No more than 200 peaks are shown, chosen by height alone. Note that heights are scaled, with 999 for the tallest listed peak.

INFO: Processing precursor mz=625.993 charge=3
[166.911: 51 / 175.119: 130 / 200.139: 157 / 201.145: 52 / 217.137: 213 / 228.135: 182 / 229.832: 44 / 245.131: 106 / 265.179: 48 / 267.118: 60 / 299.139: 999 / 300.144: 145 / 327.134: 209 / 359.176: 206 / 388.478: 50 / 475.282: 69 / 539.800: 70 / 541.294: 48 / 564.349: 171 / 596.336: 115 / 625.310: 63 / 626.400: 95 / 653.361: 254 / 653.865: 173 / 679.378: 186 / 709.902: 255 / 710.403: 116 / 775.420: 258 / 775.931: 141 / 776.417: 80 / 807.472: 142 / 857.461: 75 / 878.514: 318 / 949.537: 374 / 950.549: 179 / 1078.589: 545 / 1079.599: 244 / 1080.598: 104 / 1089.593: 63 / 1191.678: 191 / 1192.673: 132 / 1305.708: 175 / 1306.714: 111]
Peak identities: 175.12: y1+ +R, 564.35: y4+ +LLY, 679.38: y5+ +D, 807.47: y6+ +K, 878.51: y7+ +A, 949.54: y8+ +A, 475.28: y8++, 1078.59: y9+ +E, 539.80: y9++, 1191.68: y10+ +I, 596.34: y10++, 1305.71: y11+ +N, 653.36: y11++, 709.90: y12++ +L, 775.42: y13++ +M, 327.13: b2+ +YY, 299.14: a2+, 200.14: internal AK, 217.14: internal ML-CO, 228.14: internal LN, 245.13: internal ML, 359.18: internal MLN, 201.15: internal AK isotope, 300.14: a2+ isotope, 653.87: y11++ isotope, 710.40: y12++ isotope, 1079.60: y9+ isotope, 1080.60: y9+ 2nd isotope, 1192.67: y10+ isotope, 1306.71: y11+ isotope
Shortlist:
- YYMLNIEAAKDLLYR [99%]
Modifications: none; Chemical formula: C87H134N20O24S; Calculated monoisotopic mass: 1874.9601 Da; Backbone bonds with an ion: 11 of 14; Protein match: Sorting nexin-5 (Snx5, Q9D8U8); Position in protein: 297-311; Taxon: Mus musculus

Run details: The sample was taken from Mus musculus. Digestion was done with trypsin. Instrument used: Orbitrap Exploris 480. Fragmentation used: HCD.